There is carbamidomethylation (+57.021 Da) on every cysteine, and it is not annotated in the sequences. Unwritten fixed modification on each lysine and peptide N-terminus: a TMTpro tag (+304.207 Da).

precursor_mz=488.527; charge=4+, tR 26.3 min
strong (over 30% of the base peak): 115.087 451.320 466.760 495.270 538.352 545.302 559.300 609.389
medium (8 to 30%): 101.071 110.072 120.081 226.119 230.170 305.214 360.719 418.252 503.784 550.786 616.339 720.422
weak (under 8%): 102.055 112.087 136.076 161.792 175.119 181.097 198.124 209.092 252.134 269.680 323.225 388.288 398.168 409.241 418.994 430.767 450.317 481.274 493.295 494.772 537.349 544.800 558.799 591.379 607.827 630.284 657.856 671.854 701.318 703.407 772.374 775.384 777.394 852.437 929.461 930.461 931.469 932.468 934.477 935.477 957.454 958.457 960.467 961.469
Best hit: STARPN[+0.9840]GQPQASK
Probability correct: 98%
Modified residues: deamidation on N6
Intensity explained: 59%
Bond coverage: 9 of 12
Organism: Homo sapiens
Observed mass: 1950.079 Da
Peak identities: 101.07 immonium Q; 112.09 immonium R-NH3; 198.12 QP-CO internal; 226.12 QP internal; 269.68 y2 2+; 305.21 intact tag; 360.72 b4 2+; 398.17 PN[+0.9840]GQ internal; 451.32 y1; 466.76 b6 2+; 493.30 b2; 495.27 b7 2+; 538.35 y2; 550.79 b8-NH3 2+; 558.80 y8-H2O 2+; 559.30 b8 2+; 591.38 y3-H2O; 607.83 b9 2+; 609.39 y3; 616.34 y9 2+; 671.85 b10 2+; 703.41 b4-NH3

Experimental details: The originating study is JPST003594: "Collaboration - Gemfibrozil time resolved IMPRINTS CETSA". The sample was sourced from Homo sapiens. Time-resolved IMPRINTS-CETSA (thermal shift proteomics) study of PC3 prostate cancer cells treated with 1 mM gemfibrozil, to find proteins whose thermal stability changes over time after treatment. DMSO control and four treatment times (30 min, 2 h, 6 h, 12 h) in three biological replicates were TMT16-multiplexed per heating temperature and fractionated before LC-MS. Experimental condition: strain: PC3; fraction: 8. Cleavage enzyme: trypsin. For these measurements the instrument was Q Exactive and fragmentation was done by HCD.